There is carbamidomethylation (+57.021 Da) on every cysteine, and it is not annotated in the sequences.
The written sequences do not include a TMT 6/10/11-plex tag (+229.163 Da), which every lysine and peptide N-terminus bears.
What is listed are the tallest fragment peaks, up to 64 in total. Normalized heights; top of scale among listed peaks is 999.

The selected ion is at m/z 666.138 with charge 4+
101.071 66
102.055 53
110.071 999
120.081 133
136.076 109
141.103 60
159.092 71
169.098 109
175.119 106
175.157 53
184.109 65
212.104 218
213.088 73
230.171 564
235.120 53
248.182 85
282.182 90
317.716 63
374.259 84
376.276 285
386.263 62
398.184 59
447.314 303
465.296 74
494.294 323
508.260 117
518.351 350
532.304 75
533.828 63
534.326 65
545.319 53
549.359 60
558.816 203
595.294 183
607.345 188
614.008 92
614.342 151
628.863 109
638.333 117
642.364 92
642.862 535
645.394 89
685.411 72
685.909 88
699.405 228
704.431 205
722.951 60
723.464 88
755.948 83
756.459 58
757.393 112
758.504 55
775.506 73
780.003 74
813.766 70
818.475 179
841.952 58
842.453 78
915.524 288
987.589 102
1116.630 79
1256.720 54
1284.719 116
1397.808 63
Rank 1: RYILPDEPAIIVHPNWAAK
Estimated probability: 99%
Modifications: only the fixed ones | Monoisotopic mass: 2660.5208 Da | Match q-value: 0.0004 | Source protein: Cell division cycle and apoptosis regulator protein 1 (Ccar1, Q8CH18) | Neutral mass: 2660.523 Da | Order not shown by the fragments: R1-L4, P5-D6, V12-H13
Labelled peaks: 376.276 y1 | 447.314 y2 | 518.351 y3 | 704.431 y4 | 818.475 y5 | 915.524 y6 | 775.506 b4 | 987.589 b6 | 494.294 b6^2 | 1116.630 b7 | 558.816 b7^2 | 607.345 b8^2 | 1284.719 b9 | 642.862 b9^2 | 1397.808 b10 | 699.405 b10^2 | 755.948 b11^2 | 532.304 b2-NH3 | 645.394 b3-NH3 | 1256.720 a9 | 141.103 int. PA-CO | 169.098 int. PA | 184.109 int. PN-CO | 212.104 int. PN | 213.088 int. PD | 235.120 int. HP | 282.182 int. PAI | 398.184 int. PNW | 102.055 immonium E | 110.071 immonium H | 136.076 immonium Y | 159.092 immonium W | 230.171 intact tag

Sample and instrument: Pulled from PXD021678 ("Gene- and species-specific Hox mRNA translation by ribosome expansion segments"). Sample from Mus musculus. Conditions of this sample: strain: C3H/10T1/2; material: cell lysate; extract: 4xS1m aptamer RNA pulldown, RNase A eluate. Cleavage enzyme: trypsin. Fragment spectra were generated by HCD and measured on LTQ Orbitrap Elite.